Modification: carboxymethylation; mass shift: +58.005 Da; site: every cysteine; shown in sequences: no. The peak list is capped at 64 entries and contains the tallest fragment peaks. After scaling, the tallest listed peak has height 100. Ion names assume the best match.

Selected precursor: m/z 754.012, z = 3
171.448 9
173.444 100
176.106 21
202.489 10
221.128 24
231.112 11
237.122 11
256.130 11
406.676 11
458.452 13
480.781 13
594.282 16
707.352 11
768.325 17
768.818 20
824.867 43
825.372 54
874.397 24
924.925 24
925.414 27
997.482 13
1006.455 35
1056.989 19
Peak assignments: 768.325 y13++; 824.867 y14++ +L; 874.397 y15++ +V; 924.925 y16++ +T; 1006.455 y17++ +Y; 1056.989 y18++ +T; 231.112 b2-H2O+; 221.128 a2+; 825.372 y14++ iso1
Best hit: FTYTVLEDGCTKHTGEWSK
Assignment confidence: 0.90
Mods: only the fixed ones
Molecular formula: C100H146N24O34S
Calculated monoisotopic mass: 2259.0154 Da
Bonds covered: 6 of 18
From protein: Collagen alpha-1(III) chain (COL3A1, P02461)
Position in protein: 1408-1426
Organism: Homo sapiens
Observed mass: 2259.014 Da

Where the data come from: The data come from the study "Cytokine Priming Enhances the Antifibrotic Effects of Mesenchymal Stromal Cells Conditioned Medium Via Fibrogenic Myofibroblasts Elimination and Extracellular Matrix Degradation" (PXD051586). The material is from Homo sapiens. Sample conditions: strain: adipose-derived mesenchymal stromal cells; material: conditioned medium; treatment: none (resting); extract: proteins retained on 3 kDa filter. Proteolytic enzyme: trypsin. Tandem mass spectra were obtained on Orbitrap Fusion.